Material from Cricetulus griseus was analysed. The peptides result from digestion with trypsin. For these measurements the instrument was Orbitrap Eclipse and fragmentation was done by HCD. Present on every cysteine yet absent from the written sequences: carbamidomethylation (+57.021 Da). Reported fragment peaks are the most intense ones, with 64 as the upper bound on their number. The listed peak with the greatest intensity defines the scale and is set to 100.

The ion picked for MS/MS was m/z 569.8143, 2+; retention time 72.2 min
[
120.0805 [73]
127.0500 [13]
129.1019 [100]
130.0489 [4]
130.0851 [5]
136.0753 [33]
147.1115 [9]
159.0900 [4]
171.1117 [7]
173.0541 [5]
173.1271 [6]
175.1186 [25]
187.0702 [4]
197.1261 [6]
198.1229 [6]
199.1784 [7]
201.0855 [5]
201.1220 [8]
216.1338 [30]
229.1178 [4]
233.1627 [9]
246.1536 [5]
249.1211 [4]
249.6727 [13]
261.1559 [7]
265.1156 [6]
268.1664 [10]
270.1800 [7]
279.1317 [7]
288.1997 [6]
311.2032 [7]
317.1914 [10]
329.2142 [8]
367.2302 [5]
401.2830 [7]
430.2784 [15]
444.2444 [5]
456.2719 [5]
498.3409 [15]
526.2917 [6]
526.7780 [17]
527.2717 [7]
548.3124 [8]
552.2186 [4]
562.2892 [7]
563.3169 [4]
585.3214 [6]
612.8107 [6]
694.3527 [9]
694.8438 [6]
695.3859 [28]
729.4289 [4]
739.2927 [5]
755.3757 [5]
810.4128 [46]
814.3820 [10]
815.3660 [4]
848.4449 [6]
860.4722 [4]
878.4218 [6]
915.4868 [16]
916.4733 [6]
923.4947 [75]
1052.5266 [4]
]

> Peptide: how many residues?
A total of 9 residues.

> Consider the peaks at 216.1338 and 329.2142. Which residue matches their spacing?
The gap amounts to 113.0804; the matching residue is leucine or isoleucine (L/I) at residue mass 113.0841.

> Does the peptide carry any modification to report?
Negative.

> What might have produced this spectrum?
{"SKLDFLRPY": "99%"}

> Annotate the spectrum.
279.1317 is y2, 548.3124 is y4, 695.3859 is y5, 810.4128 is y6, 923.4947 is y7, 526.2917 is y8++, 216.1338 is b2, 329.2142 is b3, 444.2444 is b4, 198.1229 is b2-H2O, 311.2032 is b3-H2O, 201.1220 is LD-CO internal, 229.1178 is LD internal, 120.0805 is Imm-F, 136.0753 is Imm-Y